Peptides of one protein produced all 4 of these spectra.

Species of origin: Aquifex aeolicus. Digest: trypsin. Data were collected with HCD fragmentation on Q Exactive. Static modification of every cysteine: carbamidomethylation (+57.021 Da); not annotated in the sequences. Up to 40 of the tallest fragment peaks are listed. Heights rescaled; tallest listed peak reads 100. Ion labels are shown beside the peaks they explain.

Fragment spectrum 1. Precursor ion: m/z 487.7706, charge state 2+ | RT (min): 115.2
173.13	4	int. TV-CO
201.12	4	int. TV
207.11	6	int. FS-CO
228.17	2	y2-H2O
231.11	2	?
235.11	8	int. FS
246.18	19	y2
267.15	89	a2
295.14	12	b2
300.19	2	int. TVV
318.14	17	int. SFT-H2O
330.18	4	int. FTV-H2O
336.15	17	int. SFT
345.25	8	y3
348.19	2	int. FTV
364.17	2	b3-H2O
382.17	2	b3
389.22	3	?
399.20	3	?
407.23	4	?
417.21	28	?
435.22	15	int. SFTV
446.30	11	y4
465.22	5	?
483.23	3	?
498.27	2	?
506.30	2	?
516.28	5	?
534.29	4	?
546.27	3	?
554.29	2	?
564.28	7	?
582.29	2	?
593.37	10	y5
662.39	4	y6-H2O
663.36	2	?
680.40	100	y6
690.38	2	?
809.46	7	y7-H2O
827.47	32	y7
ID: FFSFTVVK (near certain, 99%)

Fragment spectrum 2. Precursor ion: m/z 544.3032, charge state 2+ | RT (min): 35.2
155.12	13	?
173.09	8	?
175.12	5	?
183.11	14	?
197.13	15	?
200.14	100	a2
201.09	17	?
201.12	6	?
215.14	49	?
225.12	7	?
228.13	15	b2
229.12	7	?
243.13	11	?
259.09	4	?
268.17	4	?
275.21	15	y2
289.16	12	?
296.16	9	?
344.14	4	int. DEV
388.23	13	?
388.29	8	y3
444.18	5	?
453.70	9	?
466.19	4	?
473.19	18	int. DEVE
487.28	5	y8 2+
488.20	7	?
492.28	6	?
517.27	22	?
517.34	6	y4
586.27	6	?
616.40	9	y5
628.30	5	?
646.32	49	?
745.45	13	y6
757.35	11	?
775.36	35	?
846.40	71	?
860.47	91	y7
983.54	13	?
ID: NIDEVEIKK (near certain, 99%)
Probable second peptide in the scan: ELAEEEVNR (2+), giving 175.12 is y1 | 243.13 is b2 | 289.16 is y2 | 388.23 is y3 | 517.27 is y4 | 646.32 is y5 | 775.36 is y6 | 846.40 is y7

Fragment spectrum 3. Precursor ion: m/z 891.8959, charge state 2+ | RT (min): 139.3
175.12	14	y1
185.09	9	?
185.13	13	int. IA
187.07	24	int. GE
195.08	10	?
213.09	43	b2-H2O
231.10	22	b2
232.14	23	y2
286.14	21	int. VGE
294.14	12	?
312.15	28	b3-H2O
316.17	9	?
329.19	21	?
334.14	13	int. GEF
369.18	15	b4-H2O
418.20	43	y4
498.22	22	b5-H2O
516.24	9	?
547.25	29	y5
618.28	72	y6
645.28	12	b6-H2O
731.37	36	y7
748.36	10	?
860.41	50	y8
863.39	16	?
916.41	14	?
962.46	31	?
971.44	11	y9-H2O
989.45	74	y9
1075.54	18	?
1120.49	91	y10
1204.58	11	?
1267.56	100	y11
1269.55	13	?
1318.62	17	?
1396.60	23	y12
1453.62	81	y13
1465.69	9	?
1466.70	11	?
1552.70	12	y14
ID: ETVGEFMEEIAEGEGR (near certain, 99%)

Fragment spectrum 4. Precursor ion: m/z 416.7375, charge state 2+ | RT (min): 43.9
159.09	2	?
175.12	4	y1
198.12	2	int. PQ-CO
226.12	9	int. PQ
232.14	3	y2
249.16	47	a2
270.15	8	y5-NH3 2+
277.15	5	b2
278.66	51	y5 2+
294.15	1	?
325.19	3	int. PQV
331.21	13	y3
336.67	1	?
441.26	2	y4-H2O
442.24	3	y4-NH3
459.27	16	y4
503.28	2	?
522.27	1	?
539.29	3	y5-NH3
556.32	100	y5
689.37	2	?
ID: YIPQVGR (near certain, 99%)

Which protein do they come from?
Uncharacterized protein aq_142 (aq_142, O66537).

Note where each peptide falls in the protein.
ETVGEFMEEIAEGEGR (30-45), NIDEVEIKK (88-96), FFSFTVVK (120-127), YIPQVGR (140-146).

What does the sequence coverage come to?
40 out of 146 residues (27%).